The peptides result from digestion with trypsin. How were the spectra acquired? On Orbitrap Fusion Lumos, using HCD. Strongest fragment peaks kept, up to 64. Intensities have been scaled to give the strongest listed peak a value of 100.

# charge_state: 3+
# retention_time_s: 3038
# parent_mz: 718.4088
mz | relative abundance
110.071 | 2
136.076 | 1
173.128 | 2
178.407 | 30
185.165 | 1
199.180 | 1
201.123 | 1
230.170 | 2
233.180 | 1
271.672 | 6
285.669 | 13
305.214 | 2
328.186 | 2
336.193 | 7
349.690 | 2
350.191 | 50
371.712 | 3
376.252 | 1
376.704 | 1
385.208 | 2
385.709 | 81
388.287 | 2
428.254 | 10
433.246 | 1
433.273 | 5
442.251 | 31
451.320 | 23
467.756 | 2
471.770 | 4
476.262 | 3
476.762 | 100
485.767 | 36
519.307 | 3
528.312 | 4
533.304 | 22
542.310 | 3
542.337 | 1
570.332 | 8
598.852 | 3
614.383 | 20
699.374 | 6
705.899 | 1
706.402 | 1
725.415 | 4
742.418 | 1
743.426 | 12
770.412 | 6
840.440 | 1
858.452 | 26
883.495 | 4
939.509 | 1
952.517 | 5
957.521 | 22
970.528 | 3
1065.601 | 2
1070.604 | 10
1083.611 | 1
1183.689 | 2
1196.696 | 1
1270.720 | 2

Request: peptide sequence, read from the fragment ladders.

The precursor at m/z 718.4088 with charge 3+ has a neutral mass of 2152.205 Da.

y series, read from the C-terminus, beginning at water plus a proton (19.018):
y1 451.320: +432.302 = K(+304.21)
y2 614.383: +163.063 = Y
y3 743.426: +129.043 = E
y4 858.452: +115.026 = D
y5 957.521: +99.069 = V
y6 1070.604: +113.083 = L/I
y7 1183.689: +113.085 = L/I
y8 1270.720: +87.031 = S
Delta mass, final y ion to intact peptide (MH+): 882.49 = residues not identified by this step

b series, reading in from the N-terminus, initial value a proton (1.007):
b1 376.252: +375.245 = A with the terminal +304.21
b2 433.273: +57.021 = G
b3 570.332: +137.059 = H
b4 699.374: +129.042 = E
b5 770.412: +71.038 = A
b6 883.495: +113.083 = L/I
b7 970.528: +87.033 = S
b8 1083.611: +113.083 = L/I
b9 1196.696: +113.085 = L/I

The spectrum matches [+304.2071]-AGHEALSIIVDEYK[+304.2071], whose calculated mass is 2152.203 Da. Note that the steps do not separate L from I.

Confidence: near certain
Ions assigned:
| m/z | ion |
|---|---|
| 476.76 | b7-18^2 |
| 385.71 | b5^2 |
| 350.19 | b4^2 |
| 485.77 | b7^2 |
| 442.25 | b6^2 |
| 858.45 | y4 |
| 451.32 | y1 |
| 533.30 | b8-18^2 |
| 957.52 | y5 |
| 614.38 | y2 |
| 285.67 | b3^2 |
| 743.43 | y3 |
| 1070.60 | y6 |
| 570.33 | b3 |
| 770.41 | b5 |
| 699.37 | b4 |
| 952.52 | b7-18 |
| 433.27 | b2 |
| 883.50 | b6 |
| 725.42 | y3-18 |
| 542.31 | b8^2 |
| 598.85 | b9^2 |
| 970.53 | b7 |
| 110.07 | immonium H |
| 305.21 | whole tag |
| 1270.72 | y8 |
| 1183.69 | y7 |
| 173.13 | LS-28 internal |
| 1065.60 | b8-18 |
| 328.19 | IVD internal |
| 840.44 | y4-18 |
| 706.40 | b11^2 13C |
| 542.34 | a3 |
| 705.90 | b11^2 |
| 376.25 | b1 |
| 433.25 | b6-18^2 |
| 201.12 | LS internal |
| 939.51 | y5-18 |
| 1083.61 | b8 |
| 136.08 | immonium Y |
| 376.70 | b5-18^2 |
| 1196.70 | b9 |
| 742.42 | a5 |